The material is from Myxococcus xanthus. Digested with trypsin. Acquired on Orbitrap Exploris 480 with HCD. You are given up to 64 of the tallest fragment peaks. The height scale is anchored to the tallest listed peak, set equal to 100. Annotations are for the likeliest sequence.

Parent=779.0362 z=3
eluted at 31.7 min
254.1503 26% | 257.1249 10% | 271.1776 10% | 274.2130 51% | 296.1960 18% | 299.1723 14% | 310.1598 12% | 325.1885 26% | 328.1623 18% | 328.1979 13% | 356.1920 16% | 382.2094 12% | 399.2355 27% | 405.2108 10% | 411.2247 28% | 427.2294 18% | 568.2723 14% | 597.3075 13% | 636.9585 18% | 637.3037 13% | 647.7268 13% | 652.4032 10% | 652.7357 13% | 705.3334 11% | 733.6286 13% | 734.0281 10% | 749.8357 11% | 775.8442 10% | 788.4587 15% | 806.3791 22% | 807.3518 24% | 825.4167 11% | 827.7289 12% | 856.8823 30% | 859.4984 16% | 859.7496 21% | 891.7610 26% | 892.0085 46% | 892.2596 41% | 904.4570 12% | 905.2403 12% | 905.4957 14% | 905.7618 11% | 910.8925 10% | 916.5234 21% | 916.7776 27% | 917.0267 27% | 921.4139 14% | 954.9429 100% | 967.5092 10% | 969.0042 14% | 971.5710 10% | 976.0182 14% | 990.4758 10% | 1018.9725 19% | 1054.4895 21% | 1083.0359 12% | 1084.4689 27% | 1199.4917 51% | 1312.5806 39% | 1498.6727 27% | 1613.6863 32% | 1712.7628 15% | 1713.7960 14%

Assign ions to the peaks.
405.2108 y3, 568.2723 y4, 705.3334 y5, 806.3791 y6, 921.4139 y7, 1084.4689 y8, 1199.4917 y9, 1312.5806 y10, 1498.6727 y11, 749.8357 y11^2+, 1613.6863 y12, 807.3518 y12^2+, 1712.7628 y13, 856.8823 y13^2+, 954.9429 y15^2+, 1018.9725 y17^2+, 1054.4895 y18^2+, 299.1723 b4, 356.1920 b5, 427.2294 b6, 271.1776 a4, 328.1979 a5, 399.2355 a6, 296.1960 PVV internal, 325.1885 GAPV internal, 411.2247 PVVD internal, 597.3075 PVVDW internal

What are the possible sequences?
AGVAGAPVVDWLDYDTHYTER
Confidence: confident

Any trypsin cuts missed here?
Count: 0.